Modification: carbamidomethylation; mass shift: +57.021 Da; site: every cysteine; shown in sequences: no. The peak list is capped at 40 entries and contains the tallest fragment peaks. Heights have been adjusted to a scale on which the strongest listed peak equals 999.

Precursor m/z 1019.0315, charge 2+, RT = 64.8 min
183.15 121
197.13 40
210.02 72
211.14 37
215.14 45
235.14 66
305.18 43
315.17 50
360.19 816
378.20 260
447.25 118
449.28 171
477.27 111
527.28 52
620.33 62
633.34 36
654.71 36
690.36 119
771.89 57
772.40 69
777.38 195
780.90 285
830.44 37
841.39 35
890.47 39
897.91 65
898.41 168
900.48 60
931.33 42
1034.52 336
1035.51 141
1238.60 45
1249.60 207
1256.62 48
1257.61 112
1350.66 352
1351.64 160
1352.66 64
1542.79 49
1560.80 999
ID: ITYVPITGGTPSMVTVDGTK [90%]
Modified residues: none | Elemental formula: C90H149N21O30S | Calculated monoisotopic mass: 2036.0500 Da | Mass error: -0.8 ppm | Share of listed intensity explained: 71% | Backbone bonds with an ion: 8 of 19 | Measured neutral mass: 2036.048 Da
Peak annotations: int. PI-CO (183.15); b2-H2O (197.13); int. PI (211.14); b2 (215.14); y3 (305.18); b3-H2O (360.19); b3 (378.20); a4 (449.28); b4 (477.27); int. PITGGT (527.28); y6 (620.33); y16-H2O++ (771.89); y16-NH3++ (772.40); y16++ (780.90); y17++ (830.44); y10 (1034.52); y13 (1249.60); y14 (1350.66); y16-H2O (1542.79); y16 (1560.80)

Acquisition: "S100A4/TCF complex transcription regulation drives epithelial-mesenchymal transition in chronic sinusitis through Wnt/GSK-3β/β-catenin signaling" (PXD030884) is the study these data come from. Organism(s): Homo sapiens. Recorded for this sample: material: nasal mucosa tissue; clinical group: chronic rhinosinusitis. Digestion enzyme: trypsin. The instrument in this experiment was Q Exactive HF; ions were fragmented by HCD.